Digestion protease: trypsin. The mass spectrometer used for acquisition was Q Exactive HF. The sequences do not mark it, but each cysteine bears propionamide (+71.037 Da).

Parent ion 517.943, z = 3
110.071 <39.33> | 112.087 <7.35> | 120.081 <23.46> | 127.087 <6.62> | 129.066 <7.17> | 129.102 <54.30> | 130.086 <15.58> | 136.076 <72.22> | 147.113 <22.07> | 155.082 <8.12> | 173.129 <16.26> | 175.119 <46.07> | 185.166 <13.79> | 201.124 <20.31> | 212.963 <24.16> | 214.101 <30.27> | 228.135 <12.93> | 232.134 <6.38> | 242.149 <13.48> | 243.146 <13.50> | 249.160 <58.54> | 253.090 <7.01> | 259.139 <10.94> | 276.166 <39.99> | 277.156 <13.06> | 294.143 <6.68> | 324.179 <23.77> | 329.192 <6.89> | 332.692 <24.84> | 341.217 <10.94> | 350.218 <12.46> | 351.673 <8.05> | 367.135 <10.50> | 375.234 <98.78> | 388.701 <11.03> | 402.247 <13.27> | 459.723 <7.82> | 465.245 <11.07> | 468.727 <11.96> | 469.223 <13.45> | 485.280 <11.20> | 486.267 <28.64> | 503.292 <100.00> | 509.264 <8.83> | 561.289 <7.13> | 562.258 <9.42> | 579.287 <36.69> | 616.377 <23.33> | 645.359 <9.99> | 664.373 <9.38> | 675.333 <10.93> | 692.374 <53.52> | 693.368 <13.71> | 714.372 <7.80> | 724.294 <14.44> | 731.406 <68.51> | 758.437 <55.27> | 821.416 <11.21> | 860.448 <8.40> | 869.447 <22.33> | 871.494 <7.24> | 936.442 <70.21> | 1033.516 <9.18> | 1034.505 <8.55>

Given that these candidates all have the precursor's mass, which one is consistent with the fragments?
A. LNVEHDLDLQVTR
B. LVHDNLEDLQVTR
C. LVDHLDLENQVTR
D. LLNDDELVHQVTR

LVHDNLEDLQVTR, option B. Matching the b and y ions to the spectrum gives 10 for A, 14 for B, 6 for C and 5 for D.

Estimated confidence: high, 99%
Peak assignments: 503.292 [y4], 375.234 [y3], 936.442 [b8], 731.406 [y6], 692.374 [b6], 175.119 [y1], 276.166 [y2], 110.071 [immonium H], 579.287 [b5], 486.267 [y4-NH3], 616.377 [y5], 201.124 [int. VT], 173.129 [int. VT-CO], 185.166 [a2], 243.146 [y4-H2O++], 242.149 [int. LQ], 228.135 [int. NL], 350.218 [b3], 468.727 [b8++], 821.416 [b7], 485.280 [y4-H2O], 465.245 [b4], 341.217 [int. LQV], 259.139 [y2-NH3], 367.135 [int. HDN], 562.258 [b5-NH3], 664.373 [a6], 860.448 [y7], 459.723 [b8-H2O++], 714.372 [y6-NH3], 112.087 [immonium R-NH3]